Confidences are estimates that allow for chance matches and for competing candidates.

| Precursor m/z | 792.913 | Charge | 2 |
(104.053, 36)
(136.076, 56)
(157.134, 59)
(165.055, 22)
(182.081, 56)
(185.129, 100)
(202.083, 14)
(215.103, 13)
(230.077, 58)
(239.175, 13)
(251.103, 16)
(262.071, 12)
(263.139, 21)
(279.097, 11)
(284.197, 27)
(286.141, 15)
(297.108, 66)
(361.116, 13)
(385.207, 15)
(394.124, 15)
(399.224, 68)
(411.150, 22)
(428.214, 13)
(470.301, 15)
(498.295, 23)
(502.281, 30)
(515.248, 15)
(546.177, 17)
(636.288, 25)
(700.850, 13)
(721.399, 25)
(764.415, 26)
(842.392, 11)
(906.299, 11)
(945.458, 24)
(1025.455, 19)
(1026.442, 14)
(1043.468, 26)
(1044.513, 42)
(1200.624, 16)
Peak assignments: Imm-Y = 136.076, a2 = 157.134, b2 = 185.129, int. EGV = 286.141, b4 = 385.207, y14 2+ = 700.850, y9 = 945.458, y10 = 1044.513, y12 = 1200.624
Match: IAAEGVVDAYIHGGGR
Reliability: 0.90
Lower-ranked matches: none in contention
Calculated monoisotopic mass: 1583.8056 Da
Residues whose order the peaks leave open: I1-A2, A3-E4, G5-V6, D8-R16

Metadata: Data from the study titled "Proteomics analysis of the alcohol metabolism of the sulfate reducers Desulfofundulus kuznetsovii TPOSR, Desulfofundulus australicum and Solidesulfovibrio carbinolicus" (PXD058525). Conditions of this sample: organism: Desulfofundulus kuznetsovii; strain: TPOSR; material: cells; genotype: wild type; treatment: electron donor: lactate (control); dose: 20 mM; time: mid-exponential phase; setting: 55 °C. The proteins had been digested by trypsin. Spectra from Orbitrap Exploris 480, fragmentation method HCD.